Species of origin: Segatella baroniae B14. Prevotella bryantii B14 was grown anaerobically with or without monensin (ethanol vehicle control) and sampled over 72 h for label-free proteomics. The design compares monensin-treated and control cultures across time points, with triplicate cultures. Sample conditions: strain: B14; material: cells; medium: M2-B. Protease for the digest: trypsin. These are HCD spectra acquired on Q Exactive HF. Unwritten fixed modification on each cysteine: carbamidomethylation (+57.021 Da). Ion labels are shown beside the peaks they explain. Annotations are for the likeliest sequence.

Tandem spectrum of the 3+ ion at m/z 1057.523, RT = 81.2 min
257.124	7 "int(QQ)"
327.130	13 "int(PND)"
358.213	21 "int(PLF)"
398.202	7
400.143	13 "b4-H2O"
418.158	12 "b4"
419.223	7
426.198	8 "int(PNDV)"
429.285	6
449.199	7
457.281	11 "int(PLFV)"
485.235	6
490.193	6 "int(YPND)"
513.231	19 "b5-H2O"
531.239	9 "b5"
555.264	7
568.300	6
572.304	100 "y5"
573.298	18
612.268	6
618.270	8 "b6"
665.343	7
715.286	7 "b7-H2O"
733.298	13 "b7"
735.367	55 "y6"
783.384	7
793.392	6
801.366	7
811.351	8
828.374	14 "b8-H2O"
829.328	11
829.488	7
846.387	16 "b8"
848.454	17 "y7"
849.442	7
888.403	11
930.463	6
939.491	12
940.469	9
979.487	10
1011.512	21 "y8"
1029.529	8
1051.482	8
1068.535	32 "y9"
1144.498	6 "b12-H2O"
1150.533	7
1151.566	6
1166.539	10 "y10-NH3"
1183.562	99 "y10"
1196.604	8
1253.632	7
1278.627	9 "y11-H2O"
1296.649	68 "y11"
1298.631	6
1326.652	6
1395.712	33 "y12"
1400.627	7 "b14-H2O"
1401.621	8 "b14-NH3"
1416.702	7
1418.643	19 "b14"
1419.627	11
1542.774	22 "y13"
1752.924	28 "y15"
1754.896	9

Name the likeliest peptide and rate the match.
{"DTNSLSDIGSTAQQPLFVIDGYIYPNDVK": "99%"}

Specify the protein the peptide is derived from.
TonB-dependent receptor, plug (PBR_1734, D8DW13), residues 81 to 109.

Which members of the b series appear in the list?
b4, b5, b6, b7, b8 and b14.